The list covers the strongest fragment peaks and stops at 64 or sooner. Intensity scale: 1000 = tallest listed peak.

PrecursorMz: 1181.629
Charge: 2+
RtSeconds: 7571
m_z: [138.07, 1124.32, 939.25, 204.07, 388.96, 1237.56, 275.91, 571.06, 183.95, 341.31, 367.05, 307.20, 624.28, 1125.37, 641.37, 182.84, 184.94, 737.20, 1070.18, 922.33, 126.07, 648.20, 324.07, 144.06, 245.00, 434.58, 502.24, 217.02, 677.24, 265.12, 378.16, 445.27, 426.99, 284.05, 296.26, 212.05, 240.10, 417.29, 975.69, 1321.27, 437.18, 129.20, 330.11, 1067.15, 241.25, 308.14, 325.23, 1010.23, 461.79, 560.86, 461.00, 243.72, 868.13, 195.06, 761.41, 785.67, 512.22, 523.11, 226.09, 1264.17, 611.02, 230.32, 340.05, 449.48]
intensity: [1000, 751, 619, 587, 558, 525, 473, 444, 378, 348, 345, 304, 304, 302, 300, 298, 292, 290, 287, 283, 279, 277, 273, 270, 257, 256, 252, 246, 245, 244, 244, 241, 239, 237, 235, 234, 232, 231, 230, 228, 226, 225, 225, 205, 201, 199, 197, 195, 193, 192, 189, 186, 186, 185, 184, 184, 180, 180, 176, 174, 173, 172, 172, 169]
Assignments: 939.25 y_8, 1010.23 y_9 +A, 1067.15 y_10 +G, 1124.32 y_11 +G, 1237.56 y_12 +I, 275.91 b_2 +M(+15.99)K, 388.96 b_3 +I, 245.00 y_2-NH3, 922.33 y_8-NH3
Call: M(+15.99)KIPFTDIYIGGAPPEILQSR
Reliability: fairly confident
Also possible: none
Modifications: oxidation on M1
Chemical formula: C108H172N26O31S
Bonds covered: 7 of 20
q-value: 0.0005
Protein's organism: Homo sapiens
Precursor neutral mass: 2361.243 Da
Order not shown by the fragments: M1-K2, P4-Y9, P14-R21

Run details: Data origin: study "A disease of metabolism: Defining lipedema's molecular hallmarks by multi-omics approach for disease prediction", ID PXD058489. Sample species: Homo sapiens. Experimental condition: run type: fraction series; material: subcutaneous adipose tissue; fraction: gel slice 1. The proteins had been digested by trypsin. The peptides were measured on Orbitrap Fusion Lumos. Expect fragment mass errors of up to 0.5 m/z.